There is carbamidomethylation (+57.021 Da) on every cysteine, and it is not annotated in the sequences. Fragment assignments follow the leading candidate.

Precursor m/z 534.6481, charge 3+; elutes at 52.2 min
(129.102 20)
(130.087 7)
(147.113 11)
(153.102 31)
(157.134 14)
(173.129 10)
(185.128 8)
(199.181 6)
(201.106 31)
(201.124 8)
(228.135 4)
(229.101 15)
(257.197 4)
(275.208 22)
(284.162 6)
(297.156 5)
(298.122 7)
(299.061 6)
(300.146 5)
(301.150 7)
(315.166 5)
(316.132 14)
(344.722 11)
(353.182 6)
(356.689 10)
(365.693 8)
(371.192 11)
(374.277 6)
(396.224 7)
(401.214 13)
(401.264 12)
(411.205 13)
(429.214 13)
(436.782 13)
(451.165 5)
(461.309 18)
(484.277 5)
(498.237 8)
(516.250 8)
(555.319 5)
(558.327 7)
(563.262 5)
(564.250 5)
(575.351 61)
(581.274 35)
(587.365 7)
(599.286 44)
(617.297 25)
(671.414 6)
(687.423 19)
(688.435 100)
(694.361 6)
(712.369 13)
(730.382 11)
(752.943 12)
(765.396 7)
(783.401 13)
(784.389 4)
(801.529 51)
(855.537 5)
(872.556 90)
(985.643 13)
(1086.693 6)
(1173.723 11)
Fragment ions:
mz,ion
147.11,y1 +K
275.21,y2 +K
374.28,y3 +V
461.31,y4 +S
575.35,y5 +N
688.44,y6 +L
344.72,y6^2
401.26,y7^2 +I
872.56,y8 +A
436.78,y8^2
985.64,y9 +I
1086.69,y10 +T
1173.72,y11 +S
587.37,y11^2
687.42,y13^2 +SL
752.94,y14^2 +M
229.10,b2 +PM
316.13,b3 +S
429.21,b4 +L
516.25,b5 +S
617.30,b6 +T
730.38,b7 +I
129.10,y1-H2O
130.09,y1-NH3
257.20,y2-H2O
558.33,y5-NH3
671.41,y6-NH3
855.54,y8-NH3
298.12,b3-H2O
411.21,b4-H2O
498.24,b5-H2O
599.29,b6-H2O
712.37,b7-H2O
783.40,b8-H2O
201.11,a2
157.13,internal IA-CO
173.13,internal SL-CO
185.13,internal IA
201.12,internal SL
228.14,internal LN
297.16,internal LNS-H2O
301.15,internal NSV
315.17,internal LNS
Best candidate: PMSLSTIAILNSVKK, probability 99%
PTMs: none; Chemical formula: C71H128N18O21S; Calculated monoisotopic mass: 1600.9222 Da; Explained intensity: 76%; Bond coverage: 14 of 14; Order not shown by the fragments: none

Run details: Organism(s): Homo sapiens. Digestion protease: trypsin. Fragmentation was done with HCD.